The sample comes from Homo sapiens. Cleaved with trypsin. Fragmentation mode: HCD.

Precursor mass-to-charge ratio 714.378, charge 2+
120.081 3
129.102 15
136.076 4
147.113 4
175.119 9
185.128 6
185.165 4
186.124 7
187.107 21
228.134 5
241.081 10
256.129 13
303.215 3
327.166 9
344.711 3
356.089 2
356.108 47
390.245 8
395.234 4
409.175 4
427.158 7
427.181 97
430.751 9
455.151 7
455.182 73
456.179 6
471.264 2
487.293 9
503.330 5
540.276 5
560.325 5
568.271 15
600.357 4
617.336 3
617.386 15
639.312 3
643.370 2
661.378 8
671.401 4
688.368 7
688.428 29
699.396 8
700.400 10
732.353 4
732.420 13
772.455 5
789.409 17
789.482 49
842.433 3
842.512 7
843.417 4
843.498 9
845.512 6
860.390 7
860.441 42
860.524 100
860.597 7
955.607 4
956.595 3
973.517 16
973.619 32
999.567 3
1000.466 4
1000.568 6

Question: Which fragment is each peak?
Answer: 147.11: y1, 303.22: y2, 390.25: y3, 503.33: y4, 344.71: y6++, 395.23: y7++, 430.75: y8++, 487.29: y9++, 241.08: b2, 356.11: b3, 455.18: b4, 129.10: y1-H2O, 427.18: a4, 471.26: internal-NLSR

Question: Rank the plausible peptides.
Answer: (pyro)-QEDVIATANLSRK (confidence 0.99)

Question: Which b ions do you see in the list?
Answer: b2, b3 and b4.

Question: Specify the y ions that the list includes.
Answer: y1, y2, y3, y4, y6, y7, y8 and y9.

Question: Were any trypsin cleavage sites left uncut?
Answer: 1 (after R12).

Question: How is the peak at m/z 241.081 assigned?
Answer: m/z 241.081 represents b2, namely the first 2 residues (QE), charge 1+.